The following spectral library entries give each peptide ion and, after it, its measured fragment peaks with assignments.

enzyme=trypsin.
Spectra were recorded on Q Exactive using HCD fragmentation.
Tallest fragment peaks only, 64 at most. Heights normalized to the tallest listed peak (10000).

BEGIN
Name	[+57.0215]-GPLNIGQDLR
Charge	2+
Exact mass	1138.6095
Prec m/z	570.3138
MZ | Rel. Int. | Annotation
----- | ----- | -----
84.045 | 1127 | immonium Q-NH3
84.081 | 1071 | 
86.097 | 10000 | immonium L/I
98.097 | 759 | 
101.072 | 1154 | immonium Q
102.056 | 967 | 
104.053 | 579 | 
110.072 | 737 | 
115.087 | 484 | 
120.081 | 4568 | 
129.102 | 1729 | 
130.086 | 821 | 
136.076 | 1570 | 
139.087 | 880 | 
141.102 | 760 | 
143.118 | 632 | 
147.113 | 952 | 
159.077 | 575 | 
167.082 | 502 | 
169.097 | 688 | 
173.129 | 610 | 
175.119 | 1766 | y1
183.149 | 676 | 
184.108 | 1033 | a2
185.092 | 1001 | 
187.144 | 507 | 
199.181 | 536 | 
201.087 | 653 | 
201.123 | 1166 | 
203.103 | 895 | 
204.134 | 654 | 
212.103 | 1157 | b2
228.134 | 544 | LN internal
229.082 | 476 | 
242.150 | 539 | 
244.166 | 1126 | 
249.124 | 1934 | 
256.093 | 937 | 
274.102 | 577 | 
277.119 | 884 | 
280.165 | 531 | 
284.161 | 677 | 
288.203 | 3506 | y2
297.192 | 521 | a3
317.218 | 712 | 
325.187 | 955 | b3
394.210 | 1108 | 
439.230 | 1178 | b4
512.278 | 480 | 
513.292 | 746 | y9++
552.315 | 601 | b5
588.310 | 4333 | y5
628.345 | 491 | 
635.861 | 492 | 
701.395 | 1674 | y6
738.360 | 1117 | 
753.416 | 1206 | 
798.409 | 527 | y7-NH3
815.437 | 3003 | y7
839.407 | 1796 | 
864.484 | 1195 | 
866.502 | 797 | 
928.522 | 1085 | y8
938.477 | 955 | 
END
Confidence: 85%

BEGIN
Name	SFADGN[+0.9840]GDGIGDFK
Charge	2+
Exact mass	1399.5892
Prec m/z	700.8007
MZ | Rel. Int. | Annotation
----- | ----- | -----
101.071 | 1202 | 
102.056 | 1641 | 
120.081 | 2949 | immonium F
129.102 | 2786 | y1-H2O
130.086 | 791 | y1-NH3
134.045 | 1371 | 
136.076 | 4426 | 
143.082 | 3003 | 
143.118 | 754 | 
147.113 | 1873 | y1
157.097 | 836 | 
157.134 | 758 | 
159.077 | 684 | 
159.113 | 732 | 
161.092 | 768 | 
169.097 | 817 | 
169.134 | 656 | 
171.113 | 938 | 
175.119 | 2045 | 
183.150 | 704 | 
185.129 | 1029 | 
186.087 | 961 | 
187.072 | 932 | 
189.087 | 986 | 
191.085 | 2291 | 
197.129 | 649 | 
199.144 | 911 | 
201.123 | 853 | 
207.113 | 10000 | a2
219.080 | 984 | 
227.139 | 656 | 
228.134 | 1057 | GIG internal
235.108 | 5713 | b2
242.150 | 1058 | 
243.133 | 834 | 
245.077 | 2566 | 
260.161 | 1000 | 
279.098 | 810 | 
294.182 | 1270 | y2
306.145 | 890 | b3
414.273 | 826 | 
434.146 | 685 | 
442.268 | 1422 | 
466.231 | 1555 | y4
544.771 | 782 | 
567.278 | 1290 | 
636.335 | 1471 | y6
721.370 | 754 | 
722.353 | 1055 | 
769.378 | 712 | 
785.876 | 1025 | 
808.385 | 1332 | y8
818.398 | 682 | 
841.391 | 679 | 
850.396 | 1304 | 
907.427 | 1215 | 
923.409 | 1169 | y9
932.488 | 3252 | 
980.429 | 2330 | y10
1047.516 | 648 | 
1088.532 | 634 | 
1095.458 | 2242 | y11
1166.496 | 2542 | y12
1276.621 | 667 | 
END
Confidence: 99%

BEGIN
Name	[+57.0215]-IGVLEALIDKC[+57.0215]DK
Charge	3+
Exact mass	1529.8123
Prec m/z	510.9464
MZ | Rel. Int. | Annotation
----- | ----- | -----
120.081 | 631 | 
127.123 | 197 | 
129.102 | 1194 | y1-H2O
130.086 | 267 | y1-NH3
136.076 | 207 | 
143.118 | 10000 | a1
147.113 | 530 | y1
157.097 | 476 | GV internal
157.134 | 194 | 
175.119 | 371 | 
183.113 | 956 | 
185.165 | 460 | VL-CO internal
200.140 | 376 | a2
201.087 | 191 | EA internal
213.160 | 388 | VL internal
215.139 | 474 | LE-CO internal
228.134 | 2084 | b2
235.108 | 859 | 
243.134 | 955 | LE internal
244.132 | 193 | y2-H2O
254.186 | 234 | 
262.141 | 353 | y2
263.103 | 202 | 
270.181 | 615 | GVL internal
282.181 | 349 | 
288.203 | 259 | 
314.171 | 943 | LEA internal
327.203 | 718 | b3
342.203 | 190 | VLE internal
389.692 | 305 | y6++
399.219 | 238 | 
401.288 | 265 | 
413.239 | 190 | VLEA internal
422.169 | 779 | y3
427.255 | 243 | LEAL internal
440.285 | 225 | b4
442.270 | 246 | 
446.232 | 289 | y7++
470.260 | 455 | 
481.752 | 628 | y8++
537.265 | 450 | y9-H2O++
546.274 | 1099 | y9++
550.264 | 906 | y4
559.347 | 237 | 
569.329 | 511 | b5
583.349 | 298 | 
602.816 | 2903 | y10++
628.416 | 251 | 
640.369 | 531 | b6
647.286 | 197 | y5-H2O
652.350 | 1137 | y11++
665.292 | 1776 | y5
680.861 | 3318 | y12++
686.861 | 1421 | 
688.387 | 326 | 
701.367 | 225 | 
715.414 | 277 | 
728.435 | 205 | 
757.457 | 435 | 
778.376 | 2023 | y6
891.460 | 1143 | y7
962.497 | 1570 | y8
1091.542 | 1084 | y9
1204.626 | 277 | y10
END
Confidence: 85%